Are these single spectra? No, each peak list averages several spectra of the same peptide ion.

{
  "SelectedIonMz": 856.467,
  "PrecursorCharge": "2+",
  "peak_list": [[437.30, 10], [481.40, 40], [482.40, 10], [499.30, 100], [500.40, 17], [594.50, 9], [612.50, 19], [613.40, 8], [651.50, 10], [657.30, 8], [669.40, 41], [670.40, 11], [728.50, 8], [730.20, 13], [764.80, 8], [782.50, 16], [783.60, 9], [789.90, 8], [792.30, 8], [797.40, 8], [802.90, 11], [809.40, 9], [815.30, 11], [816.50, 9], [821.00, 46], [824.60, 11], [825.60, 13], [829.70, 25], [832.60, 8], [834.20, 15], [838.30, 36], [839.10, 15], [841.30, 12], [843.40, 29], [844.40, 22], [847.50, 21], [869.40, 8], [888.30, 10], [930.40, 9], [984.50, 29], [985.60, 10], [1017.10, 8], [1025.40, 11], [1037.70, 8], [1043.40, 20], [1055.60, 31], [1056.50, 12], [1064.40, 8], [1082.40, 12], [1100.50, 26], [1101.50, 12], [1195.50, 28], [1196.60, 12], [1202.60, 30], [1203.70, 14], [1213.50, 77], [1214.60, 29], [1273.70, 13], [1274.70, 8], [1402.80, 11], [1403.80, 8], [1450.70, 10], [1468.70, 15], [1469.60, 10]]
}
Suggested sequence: LPVEAFADSLGLPGTPK (prob. 99%)
Modifications: none | Elemental formula: C79H126N18O24 | Intensity explained: 57% | Protein: ATP-dependent RNA helicase dbp4 (dbp4, Q9UTP9) | Residues: 463-479 | Protein's organism: Schizosaccharomyces pombe | Residues the ladder does not order: L1-V3, P13-T15, P16-K17
Fragment matches:
* 499.30 = y5
* 1213.50 = b12
* 669.40 = y7
* 1055.60 = y11
* 1202.60 = y12
* 1214.60 = b12 iso1
* 843.40 = b8
* 984.50 = y10
* 1100.50 = b11
* 847.50 = prec-H2O++
* 1043.40 = b10
* 500.40 = y5 iso1
* 782.50 = y8
* 1468.70 = b15
* 1203.70 = y12 iso1
* 1273.70 = y13
* 1056.50 = y11 iso1
* 1101.50 = b11 iso1
* 670.40 = y7 iso1
* 1402.80 = y14
* 1469.60 = b15 iso1
* 985.60 = y10 iso1
* 1450.70 = b15-H2O
* 930.40 = b9
* 783.60 = y8 iso1
* 657.30 = b6
* 728.50 = b7
* 1274.70 = y13 iso1
* 869.40 = y9
* 1037.70 = y11-H2O
* 1403.80 = y14 iso1

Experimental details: Taxonomy: Schizosaccharomyces pombe. The spectra were recorded with CID fragmentation. MS2 resolution: low (0.5 m/z tolerance).